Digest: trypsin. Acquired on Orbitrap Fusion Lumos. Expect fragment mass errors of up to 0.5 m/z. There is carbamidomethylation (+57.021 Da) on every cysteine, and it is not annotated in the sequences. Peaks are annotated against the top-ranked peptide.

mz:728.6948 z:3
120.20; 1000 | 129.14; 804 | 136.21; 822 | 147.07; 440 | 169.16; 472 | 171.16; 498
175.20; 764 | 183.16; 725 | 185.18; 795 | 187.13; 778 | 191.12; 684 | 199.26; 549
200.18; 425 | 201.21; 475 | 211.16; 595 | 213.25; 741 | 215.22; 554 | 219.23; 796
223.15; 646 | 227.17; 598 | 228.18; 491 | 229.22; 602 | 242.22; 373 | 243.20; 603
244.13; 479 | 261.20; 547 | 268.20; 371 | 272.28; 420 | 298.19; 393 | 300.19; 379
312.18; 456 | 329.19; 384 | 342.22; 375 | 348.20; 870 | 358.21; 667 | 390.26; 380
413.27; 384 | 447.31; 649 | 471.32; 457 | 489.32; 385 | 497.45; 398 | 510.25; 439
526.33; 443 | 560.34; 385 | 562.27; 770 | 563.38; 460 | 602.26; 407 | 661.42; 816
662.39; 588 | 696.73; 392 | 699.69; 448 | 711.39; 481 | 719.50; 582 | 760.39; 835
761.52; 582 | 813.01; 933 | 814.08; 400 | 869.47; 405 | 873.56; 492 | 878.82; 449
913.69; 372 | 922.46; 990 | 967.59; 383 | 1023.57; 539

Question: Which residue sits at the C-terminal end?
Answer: It is arginine (R).

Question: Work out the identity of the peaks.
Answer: immonium F at 120.20, y1 at 175.20, a2 at 191.12, b2 at 219.23, b3 at 348.20, b4 at 447.31, y3-H2O at 471.32, y3 at 489.32, y4 or b5 at 560.34, y13²⁺ or b14²⁺ at 813.01, y14²⁺ at 869.47, y7 at 922.46, y8 at 1023.57

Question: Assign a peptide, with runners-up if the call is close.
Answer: AFEVLPEMIMTPHQAWQR
Confidence: very high, 99%

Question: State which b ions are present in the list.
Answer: b2, b3 and b4.